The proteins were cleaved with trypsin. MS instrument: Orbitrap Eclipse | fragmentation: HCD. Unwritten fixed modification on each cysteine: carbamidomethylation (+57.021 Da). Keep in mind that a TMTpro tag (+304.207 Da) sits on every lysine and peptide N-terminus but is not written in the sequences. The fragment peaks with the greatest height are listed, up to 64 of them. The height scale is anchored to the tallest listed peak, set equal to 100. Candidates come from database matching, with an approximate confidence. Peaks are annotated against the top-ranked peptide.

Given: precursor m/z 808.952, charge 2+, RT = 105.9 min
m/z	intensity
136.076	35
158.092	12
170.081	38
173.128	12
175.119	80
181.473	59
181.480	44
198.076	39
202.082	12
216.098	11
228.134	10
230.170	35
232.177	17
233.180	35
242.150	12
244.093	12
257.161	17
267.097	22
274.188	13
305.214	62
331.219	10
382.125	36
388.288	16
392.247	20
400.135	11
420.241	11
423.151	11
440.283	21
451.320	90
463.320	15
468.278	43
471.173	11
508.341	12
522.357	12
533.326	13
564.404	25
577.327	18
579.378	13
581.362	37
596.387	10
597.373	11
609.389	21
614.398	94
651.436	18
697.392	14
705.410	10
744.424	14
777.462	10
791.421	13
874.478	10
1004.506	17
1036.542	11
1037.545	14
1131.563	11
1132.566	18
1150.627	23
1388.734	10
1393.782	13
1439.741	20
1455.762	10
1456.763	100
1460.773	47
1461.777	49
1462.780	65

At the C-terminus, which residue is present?
That is arginine (R).

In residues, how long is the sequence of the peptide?
It contains 11 residues.

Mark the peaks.
y(1) +R: 175.119
y(2) +V: 274.188
y(5) +QLV: 614.398
y(9): 1036.542
b(1) +Y: 468.278
b(2) +L: 581.362
b(3) +Y: 744.424
b(7): 1131.563
y(1)-NH3: 158.092
y(2)-NH3: 257.161
y(5)-NH3: 597.373
a(1): 440.283
int. YGSD: 423.151
Imm-Y: 136.076
cleaved tag: 305.214
y(9) 13C: 1037.545

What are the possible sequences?
YLYGSDQLVVR
Confidence in the match: 99%